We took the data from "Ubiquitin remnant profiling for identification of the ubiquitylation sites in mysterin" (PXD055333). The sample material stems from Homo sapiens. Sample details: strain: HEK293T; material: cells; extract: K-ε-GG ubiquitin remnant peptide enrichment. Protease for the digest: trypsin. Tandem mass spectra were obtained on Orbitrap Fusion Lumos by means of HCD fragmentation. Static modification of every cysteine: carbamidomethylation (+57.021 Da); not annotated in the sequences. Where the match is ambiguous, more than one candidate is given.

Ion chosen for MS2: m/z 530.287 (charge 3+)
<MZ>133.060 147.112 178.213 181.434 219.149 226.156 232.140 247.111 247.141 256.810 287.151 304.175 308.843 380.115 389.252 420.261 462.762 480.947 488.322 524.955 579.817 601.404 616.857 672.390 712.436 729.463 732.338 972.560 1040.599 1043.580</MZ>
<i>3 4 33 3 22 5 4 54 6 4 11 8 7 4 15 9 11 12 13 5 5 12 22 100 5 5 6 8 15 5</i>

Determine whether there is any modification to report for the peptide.
Yes, namely a diglycine remnant of ubiquitin on K12.

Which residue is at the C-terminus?
Lysine, written K.

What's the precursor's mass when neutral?
Taking the proton mass 1.00728 off the m/z and then multiplying by 3 gives 1587.839 Da.

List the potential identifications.
VFANNADQQLVK[+114.0429]K
Confidence in the match: 0.99

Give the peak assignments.
147.112: y1, 219.149: a2, 247.141: b2, 389.252: y2, 488.322: y3, 601.404: y4, 712.436: y5-NH3, 729.463: y5, 732.338: b7, 972.560: y7, 1043.580: y8

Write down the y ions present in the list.
y1, y2, y3, y4, y5, y7 and y8.

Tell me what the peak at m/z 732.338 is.
The annotation at m/z 732.338 is b7, which stands for the first 7 residues (VFANNAD), charge 1+.

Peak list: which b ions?
b2 and b7.